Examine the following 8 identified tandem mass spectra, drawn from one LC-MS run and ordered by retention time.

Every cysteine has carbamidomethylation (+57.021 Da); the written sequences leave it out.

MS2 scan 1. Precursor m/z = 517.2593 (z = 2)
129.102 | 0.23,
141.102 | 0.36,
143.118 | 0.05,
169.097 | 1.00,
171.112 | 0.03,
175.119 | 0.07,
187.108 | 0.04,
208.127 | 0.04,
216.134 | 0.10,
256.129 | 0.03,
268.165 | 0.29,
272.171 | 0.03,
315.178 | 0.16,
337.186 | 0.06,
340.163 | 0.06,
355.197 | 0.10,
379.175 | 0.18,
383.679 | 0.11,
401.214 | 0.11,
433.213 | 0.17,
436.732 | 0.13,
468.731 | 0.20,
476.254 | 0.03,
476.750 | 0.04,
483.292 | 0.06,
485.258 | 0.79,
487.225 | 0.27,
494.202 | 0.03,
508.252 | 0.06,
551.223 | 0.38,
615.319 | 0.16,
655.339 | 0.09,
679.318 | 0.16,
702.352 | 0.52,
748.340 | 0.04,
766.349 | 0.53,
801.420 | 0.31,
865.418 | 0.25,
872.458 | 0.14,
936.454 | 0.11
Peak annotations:
- y(1), 175.119
- y(3), 379.175
- y(4), 494.202
- y(5), 551.223
- y(6), 679.318
- y(6) 2+, 340.163
- y(7), 766.349
- y(7) 2+, 383.679
- y(8), 865.418
- y(8) 2+, 433.213
- y(9), 936.454
- y(9) 2+, 468.731
- b(2), 169.097
- b(3), 268.165
- b(4), 355.197
- b(5), 483.292
- b(7), 655.339
- y(3)-CH4SO, 315.178
- y(5)-CH4SO, 487.225
- y(6)-CH4SO, 615.319
- y(7)-CH4SO, 702.352
- y(7)-H2O, 748.340
- y(8)-CH4SO, 801.420
- y(8)-CH4SO 2+, 401.214
- y(9)-CH4SO, 872.458
- y(9)-CH4SO 2+, 436.732
- b(4)-H2O, 337.186
- a(2), 141.102
- prec-CH4SO 2+, 485.258
- prec-H2O 2+, 508.252
- int(AV-CO), 143.118
- int(AV), 171.112
- int(VS), 187.108
- int(SK), 216.134
Top candidate: PAVSKGDGM[+15.9949]R (prob. 99%)
Neutral mass: 1032.504 Da

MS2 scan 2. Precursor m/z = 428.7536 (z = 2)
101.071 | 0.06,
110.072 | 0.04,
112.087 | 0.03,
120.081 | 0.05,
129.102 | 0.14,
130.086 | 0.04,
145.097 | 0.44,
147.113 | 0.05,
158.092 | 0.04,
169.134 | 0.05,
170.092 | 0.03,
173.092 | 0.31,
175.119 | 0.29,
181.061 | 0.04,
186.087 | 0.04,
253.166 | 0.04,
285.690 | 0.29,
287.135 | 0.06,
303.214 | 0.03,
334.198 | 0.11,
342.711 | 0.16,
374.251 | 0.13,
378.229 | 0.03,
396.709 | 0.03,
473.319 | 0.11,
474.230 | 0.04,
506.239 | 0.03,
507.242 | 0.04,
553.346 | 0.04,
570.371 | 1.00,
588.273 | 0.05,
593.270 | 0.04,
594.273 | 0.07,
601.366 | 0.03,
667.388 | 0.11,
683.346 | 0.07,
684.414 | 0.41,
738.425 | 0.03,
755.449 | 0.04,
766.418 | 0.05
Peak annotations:
- y(1), 175.119
- y(2), 303.214
- y(3), 374.251
- y(4), 473.319
- y(5), 570.371
- y(5) 2+, 285.690
- y(6), 684.414
- y(6) 2+, 342.711
- y(7), 755.449
- y(7) 2+, 378.229
- b(2), 173.092
- b(3), 287.135
- y(1)-NH3, 158.092
- y(5)-NH3, 553.346
- y(6)-NH3, 667.388
- y(6)-NH3 2+, 334.198
- y(7)-NH3, 738.425
- a(2), 145.097
- int(AN), 186.087
- imm R-NH3, 112.087
Top candidate: TANPVAKR (prob. 99%)
Protein match: Talin-2 (TLN2, Q9Y4G6); Neutral mass: 855.493 Da

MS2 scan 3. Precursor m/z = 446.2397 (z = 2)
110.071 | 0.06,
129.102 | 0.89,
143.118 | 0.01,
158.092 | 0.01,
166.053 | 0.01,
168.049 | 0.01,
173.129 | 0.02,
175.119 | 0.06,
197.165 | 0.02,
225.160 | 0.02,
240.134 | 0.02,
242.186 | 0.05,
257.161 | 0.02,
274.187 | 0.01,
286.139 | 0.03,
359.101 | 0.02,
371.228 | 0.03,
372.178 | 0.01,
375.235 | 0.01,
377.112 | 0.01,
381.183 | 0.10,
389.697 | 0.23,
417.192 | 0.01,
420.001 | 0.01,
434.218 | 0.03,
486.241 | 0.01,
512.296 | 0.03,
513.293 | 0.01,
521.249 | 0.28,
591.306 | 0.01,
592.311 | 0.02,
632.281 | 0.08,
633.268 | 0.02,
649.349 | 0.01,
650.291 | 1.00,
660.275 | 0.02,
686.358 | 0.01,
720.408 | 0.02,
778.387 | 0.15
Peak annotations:
- y(1), 175.119
- y(2), 274.187
- y(3), 434.218
- y(4), 521.249
- y(5), 650.291
- y(6), 778.387
- y(6) 2+, 389.697
- b(2), 242.186
- b(3), 371.228
- y(1)-NH3, 158.092
- y(2)-NH3, 257.161
- y(3)-NH3, 417.192
- y(5)-H2O, 632.281
- y(5)-NH3, 633.268
- y(6)-NH3 2+, 381.183
- b(2)-NH3, 225.160
- int(ESC-H2O), 359.101
- int(ESC), 377.112
Top candidate: LKESCVR (prob. 99%)
Protein match: Sorting nexin-12 (SNX12, Q9UMY4); Neutral mass: 890.465 Da

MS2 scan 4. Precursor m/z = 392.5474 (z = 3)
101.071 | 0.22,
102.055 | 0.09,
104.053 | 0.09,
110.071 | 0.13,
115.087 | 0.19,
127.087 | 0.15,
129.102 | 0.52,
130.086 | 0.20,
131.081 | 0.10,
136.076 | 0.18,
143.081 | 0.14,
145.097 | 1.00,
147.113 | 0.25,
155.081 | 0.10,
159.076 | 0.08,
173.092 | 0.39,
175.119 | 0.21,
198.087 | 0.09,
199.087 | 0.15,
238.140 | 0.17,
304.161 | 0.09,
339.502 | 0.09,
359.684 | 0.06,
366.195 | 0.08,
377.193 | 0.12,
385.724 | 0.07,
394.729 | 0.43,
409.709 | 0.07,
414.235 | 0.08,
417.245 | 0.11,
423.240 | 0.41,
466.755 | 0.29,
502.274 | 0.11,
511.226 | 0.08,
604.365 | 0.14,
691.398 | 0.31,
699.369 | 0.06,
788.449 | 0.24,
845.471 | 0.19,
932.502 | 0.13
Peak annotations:
- y(1), 147.113
- y(5), 604.365
- y(6), 691.398
- y(7), 788.449
- y(7) 2+, 394.729
- y(8), 845.471
- y(8) 2+, 423.240
- y(9), 932.502
- y(9) 2+, 466.755
- y(10) 2+, 502.274
- b(2), 173.092
- y(1)-H2O, 129.102
- y(1)-NH3, 130.086
- y(7)-H2O 2+, 385.724
- y(8)-H2O 2+, 414.235
- b(2)-H2O, 155.081
- a(2), 145.097
- int(AA-CO), 115.087
- int(AS-CO), 131.081
- int(AA), 143.081
- int(AS), 159.076
- imm E, 102.055
Top candidate: TAASGPSSKLEK (prob. 99%)
Protein match: Striated muscle preferentially expressed protein kinase (SPEG, Q15772); Neutral mass: 1174.620 Da

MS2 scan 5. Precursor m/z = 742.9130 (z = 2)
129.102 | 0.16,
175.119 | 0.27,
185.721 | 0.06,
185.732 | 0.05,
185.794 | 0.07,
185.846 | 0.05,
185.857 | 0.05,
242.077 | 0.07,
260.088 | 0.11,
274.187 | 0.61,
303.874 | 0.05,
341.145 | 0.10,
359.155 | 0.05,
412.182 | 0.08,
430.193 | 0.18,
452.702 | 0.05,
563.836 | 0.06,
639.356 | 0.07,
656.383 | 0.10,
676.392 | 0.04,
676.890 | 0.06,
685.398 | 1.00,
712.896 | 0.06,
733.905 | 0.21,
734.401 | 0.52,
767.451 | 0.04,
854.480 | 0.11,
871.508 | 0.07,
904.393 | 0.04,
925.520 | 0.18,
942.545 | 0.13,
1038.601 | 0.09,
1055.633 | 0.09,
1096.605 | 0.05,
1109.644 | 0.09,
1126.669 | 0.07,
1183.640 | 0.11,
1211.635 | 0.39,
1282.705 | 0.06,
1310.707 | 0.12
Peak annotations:
- y(1), 175.119
- y(2), 274.187
- y(5), 656.383
- y(7), 871.508
- y(8), 942.545
- y(9), 1055.633
- y(10), 1126.669
- y(10) 2+, 563.836
- y(13) 2+, 685.398
- b(3), 260.088
- b(4), 359.155
- b(5), 430.193
- b(12), 1211.635
- b(13), 1310.707
- y(5)-NH3, 639.356
- y(6)-NH3, 767.451
- y(7)-NH3, 854.480
- y(8)-NH3, 925.520
- y(9)-NH3, 1038.601
- y(10)-NH3, 1109.644
- y(13)-H2O 2+, 676.392
- y(13)-NH3 2+, 676.890
- b(3)-H2O, 242.077
- b(4)-H2O, 341.145
- b(5)-H2O, 412.182
- a(12), 1183.640
- a(13), 1282.705
- prec-H2O 2+, 733.905
- prec-NH3 2+, 734.401
Top candidate: DGSVAIASKPREVR (prob. 99%)
Protein match: Succinyl-CoA:3-ketoacid coenzyme A transferase 1, mitochondrial (OXCT1, P55809); Neutral mass: 1483.811 Da

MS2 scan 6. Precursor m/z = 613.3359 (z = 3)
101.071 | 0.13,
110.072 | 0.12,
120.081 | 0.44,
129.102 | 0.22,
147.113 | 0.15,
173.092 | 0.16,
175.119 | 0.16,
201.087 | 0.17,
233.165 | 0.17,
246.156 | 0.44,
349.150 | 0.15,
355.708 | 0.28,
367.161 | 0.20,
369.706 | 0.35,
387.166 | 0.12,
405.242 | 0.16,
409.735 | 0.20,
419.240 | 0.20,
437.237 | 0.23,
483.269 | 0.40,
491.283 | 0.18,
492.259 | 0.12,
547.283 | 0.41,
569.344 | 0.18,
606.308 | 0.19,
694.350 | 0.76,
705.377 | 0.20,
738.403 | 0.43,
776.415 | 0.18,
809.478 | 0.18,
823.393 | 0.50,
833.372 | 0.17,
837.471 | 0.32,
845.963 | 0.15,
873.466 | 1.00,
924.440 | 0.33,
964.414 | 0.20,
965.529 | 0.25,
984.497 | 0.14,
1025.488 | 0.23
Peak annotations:
- y(1), 147.113
- y(5), 491.283
- y(6), 606.308
- y(7), 705.377
- y(8), 776.415
- y(9), 873.466
- y(9) 2+, 437.237
- y(16) 2+, 845.963
- b(6), 738.403
- b(6) 2+, 369.706
- b(7), 837.471
- b(7) 2+, 419.240
- b(8), 965.529
- b(8) 2+, 483.269
- y(1)-H2O, 129.102
- y(10)-NH3, 984.497
- y(10)-H2O 2+, 492.259
- a(7), 809.478
- imm Q, 101.071
- imm H, 110.072
- imm F, 120.081
Top candidate: FPTRVHVQPAVDTSGVK (prob. 99%)
Protein match: Filamin-C (FLNC, Q14315); Neutral mass: 1836.986 Da
Probable co-eluting peptide: EATTEFSVDAR (2+), giving y(1) 175.119, b(2) 201.087, y(2) 246.156, y(5) 547.283, y(6) 694.350, y(7) 823.393, y(8) 924.440, y(9) 1025.488

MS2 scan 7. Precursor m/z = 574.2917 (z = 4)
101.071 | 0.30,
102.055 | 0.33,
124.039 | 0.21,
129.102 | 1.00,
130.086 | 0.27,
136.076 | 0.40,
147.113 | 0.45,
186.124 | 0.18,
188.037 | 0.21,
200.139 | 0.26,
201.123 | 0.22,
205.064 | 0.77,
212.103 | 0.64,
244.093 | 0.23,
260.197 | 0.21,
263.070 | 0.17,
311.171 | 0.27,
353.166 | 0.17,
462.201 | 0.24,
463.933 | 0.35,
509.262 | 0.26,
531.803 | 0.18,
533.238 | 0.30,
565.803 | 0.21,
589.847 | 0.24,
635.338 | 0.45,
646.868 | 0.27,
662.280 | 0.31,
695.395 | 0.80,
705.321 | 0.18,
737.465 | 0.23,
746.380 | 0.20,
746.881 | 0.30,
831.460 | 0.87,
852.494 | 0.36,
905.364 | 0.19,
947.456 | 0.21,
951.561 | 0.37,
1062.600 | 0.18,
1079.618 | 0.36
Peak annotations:
- y(1), 147.113
- y(2), 260.197
- y(6), 737.465
- y(7), 852.494
- y(8), 951.561
- y(9), 1079.618
- y(10) 2+, 589.847
- y(11) 2+, 646.868
- y(12) 2+, 695.395
- y(12) 3+, 463.933
- b(2), 200.139
- b(4), 462.201
- b(5), 533.238
- b(6), 662.280
- b(8), 905.364
- y(1)-H2O, 129.102
- y(1)-NH3, 130.086
- y(9)-NH3, 1062.600
- y(9)-NH3 2+, 531.803
- int(PN), 212.103
- int(QD), 244.093
- int(M[+15.9949]D), 263.070
- int(PNV), 311.171
- imm Q, 101.071
- imm E, 102.055
Top candidate: AKM[+15.9949]DAEQDPNVQVDHLNLLK (prob. 99%)
Protein match: Nucleobindin-1 (NUCB1, Q02818); Neutral mass: 2293.138 Da

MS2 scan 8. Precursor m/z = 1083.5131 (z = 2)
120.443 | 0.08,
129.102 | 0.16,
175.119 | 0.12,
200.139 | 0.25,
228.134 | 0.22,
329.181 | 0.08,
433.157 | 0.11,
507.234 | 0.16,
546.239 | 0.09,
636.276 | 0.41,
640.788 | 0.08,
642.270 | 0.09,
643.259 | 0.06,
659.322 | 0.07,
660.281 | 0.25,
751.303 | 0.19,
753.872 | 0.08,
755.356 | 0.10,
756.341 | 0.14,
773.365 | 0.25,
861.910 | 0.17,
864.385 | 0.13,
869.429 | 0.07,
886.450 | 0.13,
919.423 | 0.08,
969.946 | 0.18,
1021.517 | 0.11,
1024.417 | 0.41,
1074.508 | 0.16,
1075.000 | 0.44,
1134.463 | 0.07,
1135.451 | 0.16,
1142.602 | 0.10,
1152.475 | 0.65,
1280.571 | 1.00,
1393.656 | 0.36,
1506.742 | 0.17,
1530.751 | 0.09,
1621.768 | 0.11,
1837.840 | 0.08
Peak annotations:
- y(1), 175.119
- y(4), 507.234
- y(5), 636.276
- y(6), 751.303
- y(7), 864.385
- y(8), 1024.417
- y(9), 1152.475
- y(10), 1280.571
- y(10) 2+, 640.788
- y(11), 1393.656
- y(12), 1506.742
- y(12) 2+, 753.872
- y(13), 1621.768
- y(14) 2+, 861.910
- y(15), 1837.840
- y(15) 2+, 919.423
- y(16) 2+, 969.946
- b(2), 228.134
- b(3), 329.181
- b(6), 660.281
- b(7), 773.365
- b(8), 886.450
- b(10), 1142.602
- b(13), 1530.751
- y(9)-H2O, 1134.463
- y(9)-NH3, 1135.451
- b(6)-H2O, 642.270
- b(6)-NH3, 643.259
- b(7)-H2O, 755.356
- b(7)-NH3, 756.341
- b(8)-NH3, 869.429
- a(2), 200.139
- prec-H2O 2+, 1074.508
- prec-NH3 2+, 1075.000
- int(TDTD), 433.157
Top candidate: NLTDTDLIKQCIDECTAR (prob. 99%)
Protein match: LYR motif-containing protein 1 (LYRM1, O43325); Neutral mass: 2165.012 Da

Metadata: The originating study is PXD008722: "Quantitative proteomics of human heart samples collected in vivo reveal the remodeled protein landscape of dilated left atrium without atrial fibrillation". organism=Homo sapiens. Experimental condition: material: right atrium biopsy; clinical group: mitral valve regurgitation; fraction: 10. Protease for the digest: trypsin. Acquired on Q Exactive with HCD.